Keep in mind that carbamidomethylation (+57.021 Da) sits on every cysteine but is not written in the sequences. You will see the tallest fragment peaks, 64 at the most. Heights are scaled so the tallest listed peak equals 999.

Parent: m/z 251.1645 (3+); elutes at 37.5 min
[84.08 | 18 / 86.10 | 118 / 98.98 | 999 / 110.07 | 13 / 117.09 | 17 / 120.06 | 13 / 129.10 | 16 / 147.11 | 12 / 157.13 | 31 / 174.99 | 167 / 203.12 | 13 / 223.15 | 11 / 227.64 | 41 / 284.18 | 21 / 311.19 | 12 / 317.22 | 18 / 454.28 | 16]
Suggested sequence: AILHLGK
Probability: 99%
Competing matches: none in contention
Mods: none | Formula: C35H62N10O8 | Calculated monoisotopic mass: 750.4752 Da | Error: -4.7 ppm | Explained intensity: 20% | Cleavages seen: 4 of 6 | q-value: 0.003 | Observed mass: 750.472 Da
Assigned peaks:
- 147.11: y1
- 317.22: y3
- 454.28: y4
- 227.64: y4^2+
- 284.18: y5^2+
- 129.10: y1-H2O
- 157.13: a2
- 84.08: imm. K-NH3
- 86.10: imm. L/I
- 110.07: imm. H

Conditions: Sample source (organism): Cricetulus griseus. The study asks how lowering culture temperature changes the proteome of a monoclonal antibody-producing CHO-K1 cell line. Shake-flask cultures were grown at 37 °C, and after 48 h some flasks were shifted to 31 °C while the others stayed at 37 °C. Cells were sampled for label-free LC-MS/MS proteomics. Recorded for this sample: strain: CHO-K1 (monoclonal antibody producing); material: cells; medium: SFM-II; treatment: temperature shift to 31 °C. Protease used: trypsin. Fragment spectra were generated by HCD and measured on Orbitrap Eclipse.